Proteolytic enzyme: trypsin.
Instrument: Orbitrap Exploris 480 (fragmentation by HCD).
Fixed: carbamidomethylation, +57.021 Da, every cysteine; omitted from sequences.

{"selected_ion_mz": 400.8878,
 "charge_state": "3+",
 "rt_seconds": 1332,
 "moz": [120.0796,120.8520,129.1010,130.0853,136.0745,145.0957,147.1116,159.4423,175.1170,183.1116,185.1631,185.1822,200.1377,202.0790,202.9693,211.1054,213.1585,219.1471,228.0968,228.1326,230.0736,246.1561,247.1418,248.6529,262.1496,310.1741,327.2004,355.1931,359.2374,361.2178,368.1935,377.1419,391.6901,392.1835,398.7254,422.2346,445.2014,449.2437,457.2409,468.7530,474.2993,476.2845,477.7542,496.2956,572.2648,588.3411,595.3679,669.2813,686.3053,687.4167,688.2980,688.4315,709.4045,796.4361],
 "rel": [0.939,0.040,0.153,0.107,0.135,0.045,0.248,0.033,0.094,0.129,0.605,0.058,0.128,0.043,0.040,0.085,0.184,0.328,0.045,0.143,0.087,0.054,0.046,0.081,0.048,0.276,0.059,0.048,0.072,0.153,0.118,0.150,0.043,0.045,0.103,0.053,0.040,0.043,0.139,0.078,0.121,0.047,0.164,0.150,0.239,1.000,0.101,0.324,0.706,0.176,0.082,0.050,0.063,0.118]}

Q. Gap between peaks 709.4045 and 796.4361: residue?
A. They sit 87.0316 apart, and that matches serine (S) (residue mass 87.0320).

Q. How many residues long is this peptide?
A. It contains 11 residues.

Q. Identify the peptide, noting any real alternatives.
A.
  FVGTSNVHLAR 99%

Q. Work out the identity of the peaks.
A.
m/z 120.0796: imm F
m/z 175.1170: y1+
m/z 219.1471: a2+
m/z 246.1561: y2+
m/z 247.1418: b2+
m/z 248.6529: y4++
m/z 359.2374: y3+
m/z 398.7254: y7++
m/z 449.2437: y8++
m/z 468.7530: y9-H2O++
m/z 477.7542: y9++
m/z 496.2956: y4+
m/z 595.3679: y5+
m/z 709.4045: y6+
m/z 796.4361: y7+

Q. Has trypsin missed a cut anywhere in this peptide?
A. None present.

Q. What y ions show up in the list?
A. y1, y2, y3, y4, y5, y6, y7, y8 and y9.